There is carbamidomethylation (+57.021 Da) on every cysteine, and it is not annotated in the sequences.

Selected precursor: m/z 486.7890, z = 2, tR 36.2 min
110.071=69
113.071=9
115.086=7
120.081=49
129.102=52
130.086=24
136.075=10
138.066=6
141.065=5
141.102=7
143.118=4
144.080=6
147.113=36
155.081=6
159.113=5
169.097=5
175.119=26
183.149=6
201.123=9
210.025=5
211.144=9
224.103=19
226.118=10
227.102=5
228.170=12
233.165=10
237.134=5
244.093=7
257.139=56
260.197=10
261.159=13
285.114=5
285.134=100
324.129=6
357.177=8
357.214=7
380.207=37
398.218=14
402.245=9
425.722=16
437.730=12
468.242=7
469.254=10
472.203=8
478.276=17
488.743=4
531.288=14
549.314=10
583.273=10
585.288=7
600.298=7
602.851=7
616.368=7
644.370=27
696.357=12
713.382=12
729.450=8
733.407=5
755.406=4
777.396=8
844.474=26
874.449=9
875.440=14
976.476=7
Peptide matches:
1. KDIENLIK (high, 99%)
Modified residues: none
Chemical formula: C43H77N11O14
Calculated mass: 971.5651 Da
Precursor mass error: -1.7 ppm
Backbone bonds with an ion: 6 of 7
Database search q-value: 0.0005
Residues whose order the peaks leave open: E4-N5
Peak assignments: y1 at 147.113, y2 at 260.197, y5 at 616.368, y6 at 729.450, y7 at 844.474, b3 at 357.214, b5 at 600.298, b6 at 713.382, y1-H2O at 129.102, y1-NH3 at 130.086, b2-H2O at 226.118, b2-NH3 at 227.102, b4-H2O at 468.242, b5-NH3 at 583.273, b6-NH3 at 696.357, prec-NH3++ at 478.276, internal-IEN at 357.177, internal-DIEN at 472.203

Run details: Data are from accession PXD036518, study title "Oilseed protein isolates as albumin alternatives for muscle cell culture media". The sample: organism: Glycine max; material: soybean protein isolate; extract: alkaline extraction, acid precipitation, soluble at pH 7.2, ultrafiltration 3 kDa. Proteolysis: trypsin. Spectra from Orbitrap Exploris 480, fragmentation method HCD.